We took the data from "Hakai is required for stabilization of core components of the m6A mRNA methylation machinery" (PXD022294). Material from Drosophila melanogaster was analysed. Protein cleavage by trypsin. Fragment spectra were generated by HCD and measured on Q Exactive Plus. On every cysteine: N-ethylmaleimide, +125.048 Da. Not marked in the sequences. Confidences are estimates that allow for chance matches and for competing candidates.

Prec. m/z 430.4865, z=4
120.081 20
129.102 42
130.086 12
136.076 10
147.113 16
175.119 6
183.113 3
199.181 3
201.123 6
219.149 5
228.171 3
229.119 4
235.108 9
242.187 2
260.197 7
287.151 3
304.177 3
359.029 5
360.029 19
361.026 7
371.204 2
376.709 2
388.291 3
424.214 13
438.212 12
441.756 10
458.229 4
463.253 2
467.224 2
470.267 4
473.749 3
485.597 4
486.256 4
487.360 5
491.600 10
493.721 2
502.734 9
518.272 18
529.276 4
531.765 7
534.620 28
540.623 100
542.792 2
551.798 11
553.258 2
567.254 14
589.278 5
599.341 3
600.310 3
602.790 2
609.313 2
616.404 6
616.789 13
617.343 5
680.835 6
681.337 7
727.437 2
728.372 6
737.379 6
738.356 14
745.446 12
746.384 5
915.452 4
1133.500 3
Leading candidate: VFRVDYGHEEVKLK - 0.99
Chemical formula: C79H123N21O22; Monoisotopic mass: 1717.9152 Da; Cleavages seen: 12 of 13; Precursor neutral mass: 1717.917 Da
Fragment matches: 540.623 is y(13)(3+); 129.102 is y(1)-H2O; 120.081 is F immonium; 518.272 is internal-FRVD; 147.113 is y(1); 616.789 is b(10)(2+); 745.446 is y(6); 130.086 is y(1)-NH3; 551.798 is y(9)(2+); 441.756 is y(7)(2+); 136.076 is Y immonium; 491.600 is y(12)(3+); 260.197 is y(2); 616.404 is y(5); 201.123 is internal-EV-CO; 219.149 is a(2); 617.343 is b(5); 487.360 is y(4); 486.256 is internal-EEVK; 470.267 is y(8)(2+); 229.119 is internal-EV; 388.291 is y(3); 228.171 is internal-VK; 600.310 is b(5)-NH3; 304.177 is internal-FR; 609.313 is y(10)(2+); 542.792 is y(9)-H2O(2+); 371.204 is internal-RVD; 242.187 is y(2)-H2O; 727.437 is y(6)-H2O